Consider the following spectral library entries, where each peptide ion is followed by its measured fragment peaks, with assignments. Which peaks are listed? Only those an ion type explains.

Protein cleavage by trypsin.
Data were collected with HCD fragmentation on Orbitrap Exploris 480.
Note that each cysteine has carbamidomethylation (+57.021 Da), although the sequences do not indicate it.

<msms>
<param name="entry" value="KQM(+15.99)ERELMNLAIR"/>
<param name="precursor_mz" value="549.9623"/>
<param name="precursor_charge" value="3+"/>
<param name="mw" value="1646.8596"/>
<mz>830.496 760.391 751.880 751.388 728.391 717.410 696.361 680.839 672.328 664.362 622.844 589.277 588.779 586.369 558.323 544.286 543.957 531.756 528.628 472.326 466.237 359.243 288.203 240.134 239.151 175.119 120.081 104.053 102.055 101.107 101.071</mz>
<y>49 754 176 110 999 167 472 59 55 545 125 77 68 244 80 969 63 55 812 117 65 167 60 129 76 318 132 92 168 63 105</y>
<ion>"y7" "y12++" "y12-NH3++" "y12-H2O++" "y12-CH4SO++" "y6" "y11++" "b11++" "b11-NH3++" "y11-CH4SO++" "y10++" "b9++ iso1" "b9++" "y5" "y9++" "precursor-NH3+++" "precursor-H2O+++" "b8++" "precursor-CH4SO+++" "y4" "b7++" "y3" "y2" "b2-NH3" "b2-H2O" "y1" "b2-H2O++" "Imm-M" "Imm-E" "a1" "Imm-Q"</ion>
</msms>
Match probability: 99%

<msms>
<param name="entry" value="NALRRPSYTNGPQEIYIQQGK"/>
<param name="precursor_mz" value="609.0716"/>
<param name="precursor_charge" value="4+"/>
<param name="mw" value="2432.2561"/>
<mz>978.531 931.470 930.971 793.396 792.899 784.384 736.399 728.874 728.377 719.368 616.318 615.821 607.309 606.815 587.312 573.337 528.935 460.252 442.242 332.193 315.166 204.134 186.124 136.076 129.103 102.055 101.071</mz>
<y>107 95 55 999 696 123 640 436 320 77 709 469 306 65 107 305 60 172 67 114 62 73 76 429 414 423 88</y>
<ion>"y8" "b16++ iso1" "b16++" "b14++ iso1" "b14++" "b14-NH3++" "y6" "b13++ iso1" "b13++" "y6-NH3" "b11++ iso1" "b11++" "b11-NH3++" "b11-H2O++" "b10++" "y5" "b14+++" "y4" "y4-H2O" "y3" "y3-NH3" "y2" "y2-H2O" "Imm-Y" "y1-H2O" "Imm-E" "Imm-Q"</ion>
</msms>
Match probability: 99%

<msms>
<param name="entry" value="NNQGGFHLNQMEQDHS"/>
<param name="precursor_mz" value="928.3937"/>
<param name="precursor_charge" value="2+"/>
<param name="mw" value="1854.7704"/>
<mz>1613.682 1596.658 1499.640 1498.656 1442.613 1385.589 1370.595 1241.552 1238.527 1110.510 1101.465 988.380 982.452 919.881 919.391 876.370 875.875 874.337 871.371 868.401 867.355 840.414 814.349 805.837 805.345 755.324 750.322 746.276 738.293 727.327 615.238 486.195 358.136 357.154 340.125 253.093 243.109 229.093 225.098 110.071 101.071</mz>
<y>233 67 262 87 74 69 120 90 246 100 226 273 93 999 347 259 186 75 112 187 84 73 97 159 59 191 109 106 52 68 105 110 137 84 100 63 354 120 122 319 74</y>
<ion>"b14" "b14-NH3" "y13" "b13" "y12" "y11" "b12" "b11" "y10" "b10" "y9" "y8" "b9" "precursor-NH3++" "precursor-H2O++" "b15++ iso1" "b15++" "y7" "y15++" "b8" "b15-NH3++" "a8" "y14++" "y14-NH3++" "y14-H2O++" "b7" "y13++" "y6" "b7-NH3" "a7" "y5" "y4" "y3" "b3" "b3-NH3" "internal-DH" "y2" "b2" "y2-H2O" "Imm-H" "Imm-Q"</ion>
</msms>
Match probability: 99%

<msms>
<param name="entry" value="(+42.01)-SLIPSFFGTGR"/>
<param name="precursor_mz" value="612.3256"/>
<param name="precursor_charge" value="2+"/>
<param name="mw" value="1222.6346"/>
<mz>981.515 868.430 851.405 850.422 771.378 684.346 537.279 434.719 390.209 356.218 332.162 328.223 314.148 243.134 225.123 185.092 175.118 167.081 157.097 120.081</mz>
<y>15 999 29 27 76 59 48 148 30 50 12 50 13 172 290 31 11 10 21 24</y>
<ion>"y9" "y8" "y8-NH3" "y8-H2O" "y7" "y6" "y5" "y8++" "y4" "b3" "internal-PSF" "a3" "internal-PSF-H2O" "b2" "b2-H2O" "internal-PS" "y1" "internal-PS-H2O" "internal-PS-CO" "Imm-F"</ion>
</msms>
Match probability: 99%

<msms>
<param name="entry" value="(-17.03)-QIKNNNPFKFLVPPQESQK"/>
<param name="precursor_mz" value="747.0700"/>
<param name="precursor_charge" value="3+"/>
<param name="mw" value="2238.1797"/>
<mz>1426.789 1327.714 1172.635 1067.568 1025.566 939.469 922.445 912.479 911.479 829.957 813.412 795.402 741.386 732.449 716.358 714.398 713.897 705.882 705.379 695.348 678.323 667.307 664.365 655.852 607.820 598.816 581.304 488.325 452.215 407.209 373.224 261.160 233.165 197.129 147.113 129.103 120.081 102.055 101.071</mz>
<y>93 25 67 46 52 83 53 165 23 23 999 43 29 97 136 51 48 31 29 123 56 28 71 32 84 24 32 54 28 350 38 48 40 28 35 401 150 27 29</y>
<ion>"b12" "b11" "y10" "b9" "y9" "b8" "b8-NH3" "y8" "a8" "y14++" "y7" "y7-H2O" "precursor-NH3+++" "internal-PFKFLV" "y6" "b12++ iso1" "b12++" "b12-NH3++ iso1" "b12-NH3++" "b6" "b6-NH3" "internal-PPQESQ" "b11++" "b11-NH3++" "b10++" "b10-H2O++" "b5" "internal-KFLV" "internal-PPQE" "y7++" "internal-PFK" "internal-FL" "internal-FL-CO" "a2" "y1" "y1-H2O" "Imm-F" "Imm-E" "Imm-Q"</ion>
</msms>
Match probability: 99%